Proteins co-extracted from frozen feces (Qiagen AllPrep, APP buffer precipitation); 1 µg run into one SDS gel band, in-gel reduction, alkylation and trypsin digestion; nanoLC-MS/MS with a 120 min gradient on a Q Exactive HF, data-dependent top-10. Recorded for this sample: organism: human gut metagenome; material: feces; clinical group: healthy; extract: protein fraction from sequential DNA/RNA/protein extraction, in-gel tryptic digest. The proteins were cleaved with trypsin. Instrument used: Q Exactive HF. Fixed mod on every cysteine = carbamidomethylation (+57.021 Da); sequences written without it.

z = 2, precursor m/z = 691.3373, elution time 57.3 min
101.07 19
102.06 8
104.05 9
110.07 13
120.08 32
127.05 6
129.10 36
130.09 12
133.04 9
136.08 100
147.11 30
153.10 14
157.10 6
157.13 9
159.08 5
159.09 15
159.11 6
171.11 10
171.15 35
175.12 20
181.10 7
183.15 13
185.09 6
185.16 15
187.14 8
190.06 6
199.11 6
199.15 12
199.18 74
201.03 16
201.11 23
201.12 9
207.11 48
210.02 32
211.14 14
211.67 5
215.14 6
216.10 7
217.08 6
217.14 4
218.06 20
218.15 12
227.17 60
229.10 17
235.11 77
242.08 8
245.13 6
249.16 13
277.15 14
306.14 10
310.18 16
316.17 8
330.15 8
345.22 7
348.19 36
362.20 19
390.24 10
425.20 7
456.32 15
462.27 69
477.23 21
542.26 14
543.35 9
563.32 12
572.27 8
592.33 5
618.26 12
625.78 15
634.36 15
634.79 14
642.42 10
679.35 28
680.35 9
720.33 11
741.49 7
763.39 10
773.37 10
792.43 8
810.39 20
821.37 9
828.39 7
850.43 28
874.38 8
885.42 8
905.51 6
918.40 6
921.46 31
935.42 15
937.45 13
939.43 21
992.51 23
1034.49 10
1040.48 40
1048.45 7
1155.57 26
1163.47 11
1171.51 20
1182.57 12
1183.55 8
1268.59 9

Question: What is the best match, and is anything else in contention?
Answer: IPMTEMSAAQFR (high, 99%)

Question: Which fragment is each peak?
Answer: y9+ 1040.48 | F immonium 120.08 | y6+ 679.35 | y8+ 939.43 | y10+ 1171.51 | y1+ 175.12 | y7+ 810.39 | Q immonium 101.07 | y11-H2O++ 625.78 | b2+ 211.14 | y11++ 634.79 | a2+ 183.15 | y11+ 1268.59 | M immonium 104.05 | E immonium 102.06 | b5+ 572.27 | y5+ 592.33
Probably co-isolated: ILYAASEATPFAK, charge 2, m/z 691.37; its peaks: y1+ 147.11 | y2+ 218.15 | b2+ 227.17 | b3+ 390.24 | y4+ 462.27 | y5+ 563.32 | y6+ 634.36 | y7+ 763.39 | y8+ 850.43 | y9+ 921.46 | y10+ 992.51 | y11+ 1155.57